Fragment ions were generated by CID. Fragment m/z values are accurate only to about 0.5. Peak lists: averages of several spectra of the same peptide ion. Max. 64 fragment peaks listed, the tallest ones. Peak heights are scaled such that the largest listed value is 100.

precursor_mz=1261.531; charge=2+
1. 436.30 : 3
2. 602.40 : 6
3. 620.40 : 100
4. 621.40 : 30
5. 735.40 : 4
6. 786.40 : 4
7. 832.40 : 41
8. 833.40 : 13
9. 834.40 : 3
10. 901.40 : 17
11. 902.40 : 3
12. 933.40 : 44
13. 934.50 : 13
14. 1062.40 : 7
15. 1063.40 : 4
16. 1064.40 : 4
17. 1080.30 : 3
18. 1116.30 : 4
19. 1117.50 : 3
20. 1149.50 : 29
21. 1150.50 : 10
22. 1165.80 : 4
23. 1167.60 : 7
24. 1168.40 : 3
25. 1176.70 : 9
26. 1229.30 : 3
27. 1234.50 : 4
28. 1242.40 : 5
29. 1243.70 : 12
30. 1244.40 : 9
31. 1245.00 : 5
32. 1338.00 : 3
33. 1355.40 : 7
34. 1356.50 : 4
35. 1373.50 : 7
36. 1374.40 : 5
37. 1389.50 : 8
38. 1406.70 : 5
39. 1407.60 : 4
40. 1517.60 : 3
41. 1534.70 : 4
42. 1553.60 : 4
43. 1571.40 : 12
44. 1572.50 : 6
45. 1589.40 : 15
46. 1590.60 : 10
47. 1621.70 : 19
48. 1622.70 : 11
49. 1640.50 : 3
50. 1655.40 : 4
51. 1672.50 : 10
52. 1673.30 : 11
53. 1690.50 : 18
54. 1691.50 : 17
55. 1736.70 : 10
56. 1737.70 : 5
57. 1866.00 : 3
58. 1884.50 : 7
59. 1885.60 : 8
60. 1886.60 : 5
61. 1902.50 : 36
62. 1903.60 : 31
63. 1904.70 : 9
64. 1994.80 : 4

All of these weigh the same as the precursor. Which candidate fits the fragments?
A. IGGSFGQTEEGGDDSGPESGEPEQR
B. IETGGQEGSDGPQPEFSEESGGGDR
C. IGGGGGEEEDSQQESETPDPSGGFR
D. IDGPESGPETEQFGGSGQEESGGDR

C fits best.

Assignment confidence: 99%
Fragment annotation:
436.30,y4
602.40,y6-H2O
620.40,y6
621.40,y6+i
735.40,y7
786.40,b9
832.40,y8
833.40,y8+i
901.40,b10
902.40,b10+i
933.40,y9
934.50,y9+i
1116.30,b12
1117.50,b12+i
1149.50,y11
1150.50,y11+i
1167.60,y23-H2O²⁺
1176.70,y23²⁺
1244.40,b13
1355.40,b14-H2O
1373.50,b14
1374.40,b14+i
1389.50,y13-NH3
1406.70,y13
1407.60,y13+i
1517.60,y14-NH3
1534.70,y14
1571.40,b16-H2O
1589.40,b16
1590.60,b16+i
1621.70,y15
1622.70,y15+i
1672.50,b17-H2O
1673.30,b17-H2O+i
1690.50,b17
1691.50,b17+i
1736.70,y16
1737.70,y16+i
1902.50,b19
1903.60,b19+i
1994.80,y18